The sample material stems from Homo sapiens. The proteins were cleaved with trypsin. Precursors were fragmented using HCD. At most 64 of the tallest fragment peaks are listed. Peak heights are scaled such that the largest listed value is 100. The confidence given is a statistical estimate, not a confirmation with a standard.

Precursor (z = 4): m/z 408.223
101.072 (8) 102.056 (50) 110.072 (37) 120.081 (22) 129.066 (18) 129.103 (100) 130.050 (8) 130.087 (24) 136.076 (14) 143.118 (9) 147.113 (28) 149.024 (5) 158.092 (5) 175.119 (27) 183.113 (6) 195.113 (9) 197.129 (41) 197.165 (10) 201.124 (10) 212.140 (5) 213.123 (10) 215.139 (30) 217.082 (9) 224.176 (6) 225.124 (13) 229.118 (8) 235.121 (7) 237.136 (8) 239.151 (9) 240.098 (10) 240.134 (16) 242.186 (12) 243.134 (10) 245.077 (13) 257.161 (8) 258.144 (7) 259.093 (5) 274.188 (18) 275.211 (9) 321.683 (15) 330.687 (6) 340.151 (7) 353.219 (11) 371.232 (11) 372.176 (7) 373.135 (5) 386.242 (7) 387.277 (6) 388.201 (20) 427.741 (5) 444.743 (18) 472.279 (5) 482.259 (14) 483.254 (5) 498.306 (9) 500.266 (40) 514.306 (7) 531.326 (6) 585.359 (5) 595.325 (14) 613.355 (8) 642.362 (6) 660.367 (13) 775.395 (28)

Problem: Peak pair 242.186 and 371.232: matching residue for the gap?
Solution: Spacing 129.046 -> glutamate (E), residue mass 129.043.

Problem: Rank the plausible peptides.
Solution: KLEELELDEQQKK
ID confidence: 0.99
Other candidates: none in contention

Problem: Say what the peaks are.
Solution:
y1-H2O	129.103
imm E	102.056
y1	147.113
y6	775.395
y1-NH3	130.087
y6(2+)	388.201
y7(2+)	444.743
y5-H2O(2+)	321.683
b4-H2O	482.259
y5	660.367
b2	242.186
b3-H2O	353.219
b3	371.232
y2	275.211
imm Q	101.072
b5	613.355
internal LEE	372.176
y3-NH3	386.242
b2-H2O	224.176
y5(2+)	330.687
y4	531.326
y5-H2O	642.362
a5	585.359
internal DEQ	373.135

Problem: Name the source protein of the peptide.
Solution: Dual specificity mitogen-activated protein kinase kinase 2 (MAP2K2, P36507), residues 40 to 52.

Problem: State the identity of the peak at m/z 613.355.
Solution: The annotation at m/z 613.355 is b5, which stands for the first 5 residues (KLEEL), charge 1+.